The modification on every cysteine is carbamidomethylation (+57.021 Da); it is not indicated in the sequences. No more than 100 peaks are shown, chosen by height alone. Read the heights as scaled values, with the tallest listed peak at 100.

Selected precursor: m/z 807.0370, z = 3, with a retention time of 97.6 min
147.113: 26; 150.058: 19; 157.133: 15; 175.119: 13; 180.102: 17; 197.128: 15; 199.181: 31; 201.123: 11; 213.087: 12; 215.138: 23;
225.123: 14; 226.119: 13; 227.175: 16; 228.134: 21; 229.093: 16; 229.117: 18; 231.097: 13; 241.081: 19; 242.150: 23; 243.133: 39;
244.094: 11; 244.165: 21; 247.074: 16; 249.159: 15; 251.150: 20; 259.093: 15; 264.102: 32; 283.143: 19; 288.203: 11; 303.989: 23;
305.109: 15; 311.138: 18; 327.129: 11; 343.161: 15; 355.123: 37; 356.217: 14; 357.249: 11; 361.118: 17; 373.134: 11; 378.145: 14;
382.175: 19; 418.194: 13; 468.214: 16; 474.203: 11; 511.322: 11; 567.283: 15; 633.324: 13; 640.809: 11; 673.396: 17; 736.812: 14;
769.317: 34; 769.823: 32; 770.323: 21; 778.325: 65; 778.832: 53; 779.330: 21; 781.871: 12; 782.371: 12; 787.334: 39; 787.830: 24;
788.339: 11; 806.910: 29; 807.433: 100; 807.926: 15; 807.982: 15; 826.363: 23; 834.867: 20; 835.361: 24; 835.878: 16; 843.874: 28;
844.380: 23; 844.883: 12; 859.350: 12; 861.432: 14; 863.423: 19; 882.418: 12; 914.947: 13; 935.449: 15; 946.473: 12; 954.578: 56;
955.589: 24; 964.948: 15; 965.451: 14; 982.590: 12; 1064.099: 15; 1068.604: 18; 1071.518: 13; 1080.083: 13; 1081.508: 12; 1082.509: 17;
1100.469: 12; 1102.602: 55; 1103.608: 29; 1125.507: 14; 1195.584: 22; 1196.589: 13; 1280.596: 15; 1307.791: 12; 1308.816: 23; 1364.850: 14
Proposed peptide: EENLSMHQM[+15.9949]LDQTLLELNNM
Confidence: very likely
Other contenders: EENLSM[+15.9949]HQMLDQTLLELNNM (long shot)
Modifications: oxidation on M9
Molecular formula: C99H163N27O37S3
Calculated mass: 2418.0865 Da
Bonds covered: 9 of 19
Taxon: Bos taurus
Precursor neutral mass: 2418.089 Da
Peaks accounted for for the leading candidate: 150.058 = y1 | 264.102 = y2 | 378.145 = y3 | 259.093 = b2 | 373.134 = b3 | 736.812 = b12²⁺ | 787.334 = b13²⁺ | 843.874 = b14²⁺ | 964.948 = b16²⁺ | 247.074 = y2-NH3 | 361.118 = y3-NH3 | 474.203 = y4-NH3 | 241.081 = b2-H2O | 355.123 = b3-H2O | 468.214 = b4-H2O | 778.325 = b13-H2O²⁺ | 834.867 = b14-H2O²⁺ | 835.361 = b14-NH3²⁺ | 231.097 = a2 | 356.217 = internal LLE | 778.832 = b13-H2O²⁺ 13C | 779.330 = b13-H2O²⁺ 13C2 | 787.830 = b13²⁺ 13C | 844.380 = b14²⁺ 13C | 844.883 = b14²⁺ 13C2 | 965.451 = b16²⁺ 13C

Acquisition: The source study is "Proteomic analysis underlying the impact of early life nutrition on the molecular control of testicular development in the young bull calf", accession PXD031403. This sample is of Bos taurus origin. Sample details: material: testes parenchyma. Digested with trypsin. Instrument: Q Exactive, HCD.